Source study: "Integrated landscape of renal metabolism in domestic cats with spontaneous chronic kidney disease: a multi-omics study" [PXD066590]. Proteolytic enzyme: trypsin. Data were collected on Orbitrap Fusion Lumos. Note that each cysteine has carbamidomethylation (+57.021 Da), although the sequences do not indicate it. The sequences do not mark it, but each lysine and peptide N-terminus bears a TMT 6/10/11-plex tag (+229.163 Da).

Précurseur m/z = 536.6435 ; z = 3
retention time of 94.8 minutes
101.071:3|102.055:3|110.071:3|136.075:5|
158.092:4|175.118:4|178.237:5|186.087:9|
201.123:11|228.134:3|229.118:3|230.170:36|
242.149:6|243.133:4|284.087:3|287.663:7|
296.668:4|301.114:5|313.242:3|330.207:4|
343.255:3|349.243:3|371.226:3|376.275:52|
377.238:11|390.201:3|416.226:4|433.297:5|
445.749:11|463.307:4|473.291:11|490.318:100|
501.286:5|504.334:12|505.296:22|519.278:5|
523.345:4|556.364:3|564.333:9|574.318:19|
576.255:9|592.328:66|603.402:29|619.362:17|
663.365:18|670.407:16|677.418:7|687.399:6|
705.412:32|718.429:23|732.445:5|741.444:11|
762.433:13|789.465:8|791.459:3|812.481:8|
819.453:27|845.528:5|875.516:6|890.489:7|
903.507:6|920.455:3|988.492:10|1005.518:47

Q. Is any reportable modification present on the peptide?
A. No modifications to list.

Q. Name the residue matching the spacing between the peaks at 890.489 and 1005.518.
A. They sit 115.029 apart, and that matches aspartate (D) (residue mass 115.027).

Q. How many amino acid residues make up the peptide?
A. 10 amino acid residues.

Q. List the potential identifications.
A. FQSLNADINK (confidence 99%)

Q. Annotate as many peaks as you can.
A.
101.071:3 Imm-Q|102.055:3 unknown|110.071:3 unknown|136.075:5 unknown|
158.092:4 int. NA-CO|175.118:4 unknown|178.237:5 unknown|186.087:9 int. NA|
201.123:11 int. SL|228.134:3 int. LN|229.118:3 int. DI|230.170:36 intact tag|
242.149:6 unknown|243.133:4 unknown|284.087:3 unknown|287.663:7 unknown|
296.668:4 unknown|301.114:5 int. NAD|313.242:3 unknown|330.207:4 unknown|
343.255:3 unknown|349.243:3 a1|371.226:3 unknown|376.275:52 y1|
377.238:11 b1|390.201:3 unknown|416.226:4 unknown|433.297:5 unknown|
445.749:11 unknown|463.307:4 unknown|473.291:11 y2-NH3|490.318:100 y2|
501.286:5 unknown|504.334:12 unknown|505.296:22 b2|519.278:5 unknown|
523.345:4 unknown|556.364:3 unknown|564.333:9 a3|574.318:19 b3-H2O|
576.255:9 unknown|592.328:66 b3|603.402:29 y3|619.362:17 unknown|
663.365:18 unknown|670.407:16 unknown|677.418:7 a4|687.399:6 b4-H2O|
705.412:32 b4|718.429:23 y4|732.445:5 unknown|741.444:11 unknown|
762.433:13 unknown|789.465:8 y5|791.459:3 a5|812.481:8 unknown|
819.453:27 b5|845.528:5 unknown|875.516:6 unknown|890.489:7 b6|
903.507:6 y6|920.455:3 unknown|988.492:10 b7-NH3|1005.518:47 b7

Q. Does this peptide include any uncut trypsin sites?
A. No missed cleavages.

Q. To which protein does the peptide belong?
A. Serpin domain-containing protein (SERPINB1, A0ABI7ZJH1), residues 146 to 155.

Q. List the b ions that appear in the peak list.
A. b1, b2, b3, b4, b5, b6 and b7.

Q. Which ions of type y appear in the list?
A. y1, y2, y3, y4, y5 and y6.